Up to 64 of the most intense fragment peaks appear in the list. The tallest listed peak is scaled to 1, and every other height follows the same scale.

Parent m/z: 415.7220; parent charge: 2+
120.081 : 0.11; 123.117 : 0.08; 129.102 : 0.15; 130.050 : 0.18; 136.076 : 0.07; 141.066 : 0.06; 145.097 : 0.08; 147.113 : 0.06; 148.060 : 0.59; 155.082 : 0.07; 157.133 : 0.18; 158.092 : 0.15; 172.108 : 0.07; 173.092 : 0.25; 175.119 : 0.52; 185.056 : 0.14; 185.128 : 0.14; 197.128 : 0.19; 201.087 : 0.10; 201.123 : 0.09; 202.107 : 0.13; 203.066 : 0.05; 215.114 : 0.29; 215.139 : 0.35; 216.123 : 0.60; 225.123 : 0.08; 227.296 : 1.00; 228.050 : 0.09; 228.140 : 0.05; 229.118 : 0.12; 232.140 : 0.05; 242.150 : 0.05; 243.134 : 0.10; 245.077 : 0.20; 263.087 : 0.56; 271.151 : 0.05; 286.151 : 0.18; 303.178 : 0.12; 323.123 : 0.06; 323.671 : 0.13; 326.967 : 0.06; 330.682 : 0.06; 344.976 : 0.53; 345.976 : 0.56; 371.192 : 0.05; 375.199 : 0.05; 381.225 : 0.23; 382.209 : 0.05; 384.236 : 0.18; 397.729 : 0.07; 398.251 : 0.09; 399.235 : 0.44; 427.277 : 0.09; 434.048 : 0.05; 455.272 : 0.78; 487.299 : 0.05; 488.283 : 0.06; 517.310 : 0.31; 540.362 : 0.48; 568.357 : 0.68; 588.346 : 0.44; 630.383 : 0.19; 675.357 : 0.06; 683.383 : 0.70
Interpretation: RNLALDE 0.95
Backbone bonds with an ion: 5 of 6; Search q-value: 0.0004; Source protein: Plasma membrane ascorbate-dependent reductase CYBRD1 (CYBRD1, Q53TN4); Location: 273-279; Organism: Homo sapiens; Observed mass: 829.429 Da; Specificity: one end was not made by the enzyme
Fragment ions: y1 +E (148.060) | y2 +D (263.087) | b2 +RN (271.151) | b3 +L (384.236) | b4 +A (455.272) | b4 2+ (228.140) | b5 +L (568.357) | b6 +D (683.383) | y1-H2O (130.050) | y2-H2O (245.077) | a4 (427.277) | a5 (540.362)

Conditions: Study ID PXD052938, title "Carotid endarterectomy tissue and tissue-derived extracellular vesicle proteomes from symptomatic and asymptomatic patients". The sample originates from Homo sapiens. Tissue was pulverised and extracted in RIPA buffer. EVs were isolated by collagenase digestion, size exclusion chromatography and density gradient ultracentrifugation. Digestion used the PreOmics iST kit (Lys-C/trypsin). Label-free LC-MS/MS was run on an Orbitrap Exploris 480. Digestion enzyme: trypsin. How were the spectra acquired? On Orbitrap Exploris 480, using HCD.